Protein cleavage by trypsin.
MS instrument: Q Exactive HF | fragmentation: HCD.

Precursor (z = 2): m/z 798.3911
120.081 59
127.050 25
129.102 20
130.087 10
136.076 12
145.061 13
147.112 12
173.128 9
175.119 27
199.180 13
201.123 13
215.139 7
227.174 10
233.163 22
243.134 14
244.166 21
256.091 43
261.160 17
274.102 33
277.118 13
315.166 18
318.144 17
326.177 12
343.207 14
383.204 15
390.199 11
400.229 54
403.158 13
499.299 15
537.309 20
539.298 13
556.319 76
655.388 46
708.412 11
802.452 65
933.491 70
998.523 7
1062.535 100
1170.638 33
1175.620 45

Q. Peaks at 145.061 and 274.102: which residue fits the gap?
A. Gap of 129.041 observed, consistent with residue mass 129.043 for glutamate (E).

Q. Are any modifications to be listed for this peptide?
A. None.

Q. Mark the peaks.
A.
mz,ion
1062.535,y10
556.319,y6
933.491,y9
802.452,y8
120.081,immonium F
400.229,y4
655.388,y7
1175.620,y11
256.091,b3-H2O
274.102,b3
175.119,y1
127.050,b2-H2O
233.163,internal-FL-CO
261.160,internal-FL
499.299,y5
383.204,y4-NH3
343.207,y3
243.134,internal-LE
277.118,internal-EF
145.061,b2
539.298,y6-NH3
403.158,b4-H2O
326.177,y3-NH3
390.199,internal-EFL
215.139,internal-LE-CO

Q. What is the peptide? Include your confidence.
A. GSEFLEMFVGVGPAR
How sure: 99%
Close rivals: n/a